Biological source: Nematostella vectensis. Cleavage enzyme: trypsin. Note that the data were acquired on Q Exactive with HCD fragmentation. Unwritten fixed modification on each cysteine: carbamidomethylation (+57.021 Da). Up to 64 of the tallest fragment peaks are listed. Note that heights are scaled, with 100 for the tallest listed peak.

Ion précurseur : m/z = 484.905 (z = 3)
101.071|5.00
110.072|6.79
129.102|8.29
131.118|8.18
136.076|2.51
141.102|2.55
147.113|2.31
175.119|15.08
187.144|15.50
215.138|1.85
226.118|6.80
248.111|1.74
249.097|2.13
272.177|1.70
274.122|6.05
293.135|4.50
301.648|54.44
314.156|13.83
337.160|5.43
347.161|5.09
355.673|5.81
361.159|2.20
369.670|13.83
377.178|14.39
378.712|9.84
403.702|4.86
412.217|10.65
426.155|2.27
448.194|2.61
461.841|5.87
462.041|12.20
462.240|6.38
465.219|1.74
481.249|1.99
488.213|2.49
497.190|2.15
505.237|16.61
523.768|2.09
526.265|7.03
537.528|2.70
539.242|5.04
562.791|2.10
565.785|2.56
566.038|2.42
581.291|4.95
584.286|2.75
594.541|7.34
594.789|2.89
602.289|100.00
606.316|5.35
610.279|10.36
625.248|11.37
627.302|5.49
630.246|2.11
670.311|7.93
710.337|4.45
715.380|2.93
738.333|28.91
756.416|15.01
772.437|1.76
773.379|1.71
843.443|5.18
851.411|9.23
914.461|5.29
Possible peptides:
#1 LCQHAQIPQSDR	0.99
PTMs: only the fixed ones; Calculated mass: 1451.6939 Da; Share of listed intensity explained: 65%; Bonds covered: 10 of 11; Organism: Nematostella vectensis; Observed mass: 1451.693 Da; Order not fixed by the main ion series: S10-D11
Assigned peaks: 602.29: y5 | 301.65: y5 2+ | 738.33: b6 | 505.24: y4 | 175.12: y1 | 377.18: y3 | 369.67: b6 2+ | 610.28: b5 | 851.41: b7 | 670.31: y11 2+ | 526.27: y9 2+ | 226.12: int. PQ | 110.07: H immonium | 274.12: b2 | 337.16: int. QHA | 914.46: y8 | 843.44: y7 | 539.24: b4 | 101.07: Q immonium | 581.29: y10-H2O 2+ | 293.14: y5-NH3 2+ | 710.34: a6 | 715.38: y6 | 584.29: y5-H2O | 488.21: y4-NH3 | 426.16: int. CQH | 361.16: b6-NH3 2+ | 497.19: int. CQHA | 465.22: int. QHAQ